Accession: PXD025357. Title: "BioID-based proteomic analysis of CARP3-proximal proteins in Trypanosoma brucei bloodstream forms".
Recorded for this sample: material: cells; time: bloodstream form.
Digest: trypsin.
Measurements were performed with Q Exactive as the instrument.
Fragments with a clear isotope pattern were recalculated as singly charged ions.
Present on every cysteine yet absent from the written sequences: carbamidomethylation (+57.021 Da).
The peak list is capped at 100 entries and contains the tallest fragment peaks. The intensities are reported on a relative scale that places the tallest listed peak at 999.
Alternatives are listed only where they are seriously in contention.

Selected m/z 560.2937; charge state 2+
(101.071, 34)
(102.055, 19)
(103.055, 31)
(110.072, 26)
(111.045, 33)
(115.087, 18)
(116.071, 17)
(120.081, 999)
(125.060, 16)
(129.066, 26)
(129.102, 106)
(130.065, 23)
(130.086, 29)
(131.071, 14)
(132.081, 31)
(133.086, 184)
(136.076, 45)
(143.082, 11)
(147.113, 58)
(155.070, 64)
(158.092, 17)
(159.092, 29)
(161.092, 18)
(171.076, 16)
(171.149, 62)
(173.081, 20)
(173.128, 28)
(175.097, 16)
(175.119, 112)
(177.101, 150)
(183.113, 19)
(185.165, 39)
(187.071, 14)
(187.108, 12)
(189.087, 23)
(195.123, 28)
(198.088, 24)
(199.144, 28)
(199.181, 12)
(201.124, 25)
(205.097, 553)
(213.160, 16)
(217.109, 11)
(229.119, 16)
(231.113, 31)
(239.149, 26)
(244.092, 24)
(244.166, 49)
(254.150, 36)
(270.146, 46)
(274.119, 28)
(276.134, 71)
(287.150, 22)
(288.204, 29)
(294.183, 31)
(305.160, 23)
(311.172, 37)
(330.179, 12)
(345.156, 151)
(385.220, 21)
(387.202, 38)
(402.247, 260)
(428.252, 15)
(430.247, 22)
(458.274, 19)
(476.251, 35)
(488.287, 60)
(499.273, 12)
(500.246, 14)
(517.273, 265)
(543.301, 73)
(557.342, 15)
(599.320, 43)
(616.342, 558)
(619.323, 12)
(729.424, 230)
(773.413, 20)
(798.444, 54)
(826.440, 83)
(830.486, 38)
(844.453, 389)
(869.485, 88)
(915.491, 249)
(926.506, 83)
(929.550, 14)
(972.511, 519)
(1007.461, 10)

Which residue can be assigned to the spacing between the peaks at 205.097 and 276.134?
The two peaks differ by 71.037; this matches alanine (A), residue mass 71.037.

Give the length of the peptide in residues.
Length: 10 residues.

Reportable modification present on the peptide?
Yes. Reportable: formylation on S4.

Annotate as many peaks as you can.
y1 +R = 175.119 | y2 +L = 288.204 | y3 +N = 402.247 | y4 +D = 517.273 | y5 +V = 616.342 | y6 +I = 729.424 | y7 +S(+27.99) = 844.453 | y8 +A = 915.491 | y9 +G = 972.511 | b2 +FG = 205.097 | b3 +A = 276.134 | y1-17 = 158.092 | y3-17 = 385.220 | y4-17 = 500.246 | y5-17 = 599.320 | y7-18 = 826.440 | a2 = 177.101 | int GA-28 = 101.071 | int GA = 129.066 | int IV-28 = 185.165 | int AS(+27.99) = 187.071 | int S(+27.99)I-28 = 201.124 | int IV = 213.160 | int S(+27.99)I = 229.119 | int GAS(+27.99) = 244.092 | immonium F = 120.081

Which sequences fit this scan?
FGAS(+27.99)IVDNLR
Match probability: 0.90